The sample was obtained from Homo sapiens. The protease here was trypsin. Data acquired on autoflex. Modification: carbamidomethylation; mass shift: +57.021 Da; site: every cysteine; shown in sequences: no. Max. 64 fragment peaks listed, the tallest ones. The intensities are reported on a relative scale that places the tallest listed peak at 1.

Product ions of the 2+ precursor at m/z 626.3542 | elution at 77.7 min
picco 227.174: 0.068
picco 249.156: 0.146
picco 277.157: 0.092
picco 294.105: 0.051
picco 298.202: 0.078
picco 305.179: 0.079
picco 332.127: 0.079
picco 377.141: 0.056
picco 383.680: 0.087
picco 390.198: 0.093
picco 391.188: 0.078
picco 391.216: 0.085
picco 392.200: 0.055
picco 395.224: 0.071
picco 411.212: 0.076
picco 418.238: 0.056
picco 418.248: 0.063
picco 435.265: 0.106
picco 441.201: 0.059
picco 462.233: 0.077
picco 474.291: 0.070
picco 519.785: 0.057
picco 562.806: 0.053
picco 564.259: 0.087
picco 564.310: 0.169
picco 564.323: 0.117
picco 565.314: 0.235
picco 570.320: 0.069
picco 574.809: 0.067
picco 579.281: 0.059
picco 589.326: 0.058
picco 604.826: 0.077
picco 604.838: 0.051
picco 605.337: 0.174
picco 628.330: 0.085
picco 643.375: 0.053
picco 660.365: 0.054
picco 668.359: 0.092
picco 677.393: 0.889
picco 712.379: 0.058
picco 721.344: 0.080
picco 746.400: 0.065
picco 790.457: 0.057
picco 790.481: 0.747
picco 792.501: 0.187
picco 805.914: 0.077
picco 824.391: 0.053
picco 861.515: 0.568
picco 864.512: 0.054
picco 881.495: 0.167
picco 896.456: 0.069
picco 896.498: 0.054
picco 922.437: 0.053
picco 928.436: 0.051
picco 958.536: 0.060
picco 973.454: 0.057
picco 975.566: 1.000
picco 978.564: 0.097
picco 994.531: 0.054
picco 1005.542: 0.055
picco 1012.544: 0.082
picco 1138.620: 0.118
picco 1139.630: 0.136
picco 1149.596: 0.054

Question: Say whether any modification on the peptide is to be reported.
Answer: No modification to report.

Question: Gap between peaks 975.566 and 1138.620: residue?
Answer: That is a gap of 163.054, so it matches tyrosine (Y) (residue mass 163.063).

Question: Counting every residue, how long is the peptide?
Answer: The peptide is 10 residues long.

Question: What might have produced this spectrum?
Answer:
1. IYNALIEFIR, probability 99%

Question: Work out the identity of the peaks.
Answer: 435.265 (y3+), 564.310 (y4+), 677.393 (y5+), 790.481 (y6+), 861.515 (y7+), 975.566 (y8+), 1138.620 (y9+), 277.157 (b2+), 462.233 (b4+), 418.248 (y3-NH3+), 660.365 (y5-NH3+), 958.536 (y8-NH3+), 249.156 (a2+), 227.174 (internal LI), 390.198 (internal IEF), 1139.630 (y9+ iso1)